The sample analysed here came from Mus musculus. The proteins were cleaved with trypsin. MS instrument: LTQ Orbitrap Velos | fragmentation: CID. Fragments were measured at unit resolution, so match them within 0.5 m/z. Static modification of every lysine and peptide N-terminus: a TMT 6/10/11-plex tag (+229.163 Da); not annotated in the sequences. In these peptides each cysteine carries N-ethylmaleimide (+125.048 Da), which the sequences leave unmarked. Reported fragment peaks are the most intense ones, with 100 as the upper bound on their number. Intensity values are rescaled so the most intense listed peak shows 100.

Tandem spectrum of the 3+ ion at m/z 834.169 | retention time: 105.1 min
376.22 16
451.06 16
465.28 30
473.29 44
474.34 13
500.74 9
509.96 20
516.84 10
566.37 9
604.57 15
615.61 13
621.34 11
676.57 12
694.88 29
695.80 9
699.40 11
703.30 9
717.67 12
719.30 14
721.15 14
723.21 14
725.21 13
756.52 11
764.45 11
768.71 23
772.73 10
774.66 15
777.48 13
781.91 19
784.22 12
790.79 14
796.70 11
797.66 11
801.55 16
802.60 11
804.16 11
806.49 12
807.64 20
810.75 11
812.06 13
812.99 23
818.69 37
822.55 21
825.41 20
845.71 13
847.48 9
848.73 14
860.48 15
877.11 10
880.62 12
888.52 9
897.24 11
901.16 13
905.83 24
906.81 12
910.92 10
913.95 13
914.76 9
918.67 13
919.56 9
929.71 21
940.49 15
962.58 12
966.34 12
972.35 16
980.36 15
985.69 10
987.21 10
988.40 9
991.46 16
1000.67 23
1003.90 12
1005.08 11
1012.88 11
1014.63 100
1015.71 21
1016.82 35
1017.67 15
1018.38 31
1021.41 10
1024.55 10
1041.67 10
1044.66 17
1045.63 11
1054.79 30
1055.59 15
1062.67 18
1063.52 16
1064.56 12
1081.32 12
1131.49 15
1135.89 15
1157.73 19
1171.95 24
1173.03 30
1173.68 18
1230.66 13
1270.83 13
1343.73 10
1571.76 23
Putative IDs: {"YCPNSVLVIIDVKPK": "firm, 99%"}
PTMs: only the fixed ones
Calculated monoisotopic mass: 2499.4743 Da
Intensity explained: 25%
Backbone bonds with an ion: 10 of 14
Order not shown by the fragments: P3-V6, V12-K13
Matched peaks: 376.22: y1 | 473.29: y2 | 929.71: y4 | 1044.66: y5 | 1157.73: y6 | 1270.83: y7 | 940.49: y13²⁺ | 1054.79: y14²⁺ | 621.34: b2 | 1018.38: b6 | 1131.49: b7 | 566.37: b7²⁺ | 1230.66: b8 | 1343.73: b9 | 1571.76: b11 | 1014.63: b13²⁺ | 474.34: y2+i | 1045.63: y5+i